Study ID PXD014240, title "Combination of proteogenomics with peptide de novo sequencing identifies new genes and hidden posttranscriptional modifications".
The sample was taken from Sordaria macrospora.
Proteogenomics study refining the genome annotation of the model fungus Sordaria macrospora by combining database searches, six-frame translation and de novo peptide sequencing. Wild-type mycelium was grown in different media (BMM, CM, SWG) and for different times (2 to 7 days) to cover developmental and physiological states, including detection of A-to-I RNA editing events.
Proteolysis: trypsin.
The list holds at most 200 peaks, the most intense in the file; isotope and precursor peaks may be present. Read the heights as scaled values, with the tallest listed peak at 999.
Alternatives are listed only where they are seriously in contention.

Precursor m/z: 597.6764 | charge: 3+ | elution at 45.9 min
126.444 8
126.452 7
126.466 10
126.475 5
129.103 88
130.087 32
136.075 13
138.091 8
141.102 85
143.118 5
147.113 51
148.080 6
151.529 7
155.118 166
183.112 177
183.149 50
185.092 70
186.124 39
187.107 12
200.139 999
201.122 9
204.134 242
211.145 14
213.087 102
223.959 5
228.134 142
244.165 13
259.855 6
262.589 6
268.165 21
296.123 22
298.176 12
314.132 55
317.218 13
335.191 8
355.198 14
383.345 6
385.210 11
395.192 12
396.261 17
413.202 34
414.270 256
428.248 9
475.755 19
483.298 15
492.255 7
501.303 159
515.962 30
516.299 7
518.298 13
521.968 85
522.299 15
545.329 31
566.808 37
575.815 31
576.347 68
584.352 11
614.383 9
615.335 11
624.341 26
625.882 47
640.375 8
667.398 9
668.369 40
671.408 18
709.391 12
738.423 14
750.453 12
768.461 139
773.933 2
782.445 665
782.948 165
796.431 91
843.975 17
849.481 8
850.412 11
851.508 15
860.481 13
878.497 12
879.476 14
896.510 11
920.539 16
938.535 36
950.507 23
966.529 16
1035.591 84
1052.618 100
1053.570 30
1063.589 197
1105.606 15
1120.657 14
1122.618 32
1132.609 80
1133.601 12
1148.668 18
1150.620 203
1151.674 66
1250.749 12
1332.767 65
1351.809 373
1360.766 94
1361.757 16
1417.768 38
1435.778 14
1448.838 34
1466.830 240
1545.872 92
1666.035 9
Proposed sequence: NIPDTVVRQPGISPIGK
Conf.: 99%
Modifications: none
Molecular formula: C79H135N23O24
Mass error: +1.3 ppm
Matched intensity: 72%
Bonds covered: 15 of 16
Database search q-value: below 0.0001
Organism: Sordaria macrospora
Peaks accounted for:
* 129.103 = y1-H2O
* 130.087 = y1-NH3
* 147.113 = y1
* 183.112 = internal TV-H2O
* 183.149 = internal IP-CO
* 185.092 = internal SP
* 186.124 = y2-H2O
* 187.107 = y2-NH3
* 200.139 = a2
* 201.122 = internal TV
* 204.134 = y2
* 211.145 = internal IP
* 213.087 = internal PD
* 228.134 = b2
* 268.165 = internal PGI
* 296.123 = internal PDT-H2O
* 298.176 = internal ISP
* 314.132 = internal PDT
* 317.218 = y3
* 355.198 = internal PGIS
* 396.261 = y4-H2O
* 413.202 = internal PDTV
* 414.270 = y4
* 501.303 = y5
* 518.298 = y10-NH3^2
* 521.968 = y15^3
* 522.299 = y15^3 M+1
* 576.347 = y11^2
* 614.383 = y6
* 625.882 = y12^2
* 667.398 = y13-H2O^2
* 668.369 = internal PDTVVR
* 671.408 = y7
* 750.453 = y8-H2O
* 768.461 = y8
* 773.933 = y15-NH3^2
* 782.445 = y15^2
* 782.948 = y15^2 M+1
* 896.510 = y9
* 1035.591 = y10-NH3
* 1052.618 = y10
* 1250.749 = y12
* 1351.809 = y13
* 1466.830 = y14
* 1545.872 = y15-H2O